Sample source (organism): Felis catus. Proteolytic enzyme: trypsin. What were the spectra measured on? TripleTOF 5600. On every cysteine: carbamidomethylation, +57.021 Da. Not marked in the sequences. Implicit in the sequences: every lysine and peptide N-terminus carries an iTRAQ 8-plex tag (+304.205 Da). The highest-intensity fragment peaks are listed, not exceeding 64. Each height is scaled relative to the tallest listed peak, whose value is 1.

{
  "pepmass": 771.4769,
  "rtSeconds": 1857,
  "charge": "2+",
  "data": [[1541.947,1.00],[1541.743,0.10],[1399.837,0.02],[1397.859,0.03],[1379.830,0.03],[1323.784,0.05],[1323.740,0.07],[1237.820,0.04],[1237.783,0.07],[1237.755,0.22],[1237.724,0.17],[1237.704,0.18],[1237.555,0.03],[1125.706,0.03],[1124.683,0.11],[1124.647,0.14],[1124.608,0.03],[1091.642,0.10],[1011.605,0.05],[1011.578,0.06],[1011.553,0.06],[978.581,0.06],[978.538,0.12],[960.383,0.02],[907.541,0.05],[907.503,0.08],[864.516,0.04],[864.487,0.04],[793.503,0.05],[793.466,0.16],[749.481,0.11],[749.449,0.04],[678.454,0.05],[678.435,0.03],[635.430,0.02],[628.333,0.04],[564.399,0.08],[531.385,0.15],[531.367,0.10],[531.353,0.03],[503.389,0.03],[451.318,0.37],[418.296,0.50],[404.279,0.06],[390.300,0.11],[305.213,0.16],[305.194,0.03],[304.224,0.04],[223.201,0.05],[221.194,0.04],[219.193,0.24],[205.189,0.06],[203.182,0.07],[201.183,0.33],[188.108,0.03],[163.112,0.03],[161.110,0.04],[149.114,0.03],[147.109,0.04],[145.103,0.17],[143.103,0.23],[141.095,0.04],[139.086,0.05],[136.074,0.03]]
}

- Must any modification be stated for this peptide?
  Modifications to report: none.

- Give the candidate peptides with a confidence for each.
  ILFDNAIK
How sure: firm

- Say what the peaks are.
  305.213 is tag ion, 390.300 is a1, 418.296 is b1, 451.318 is y1, 503.389 is a2, 531.385 is b2, 564.399 is y2, 635.430 is y3, 678.454 is b3, 749.481 is y4, 793.466 is b4, 864.516 is y5, 907.503 is b5, 978.538 is b6, 1011.578 is y6, 1091.642 is b7, 1124.647 is y7, 1541.947 is precursor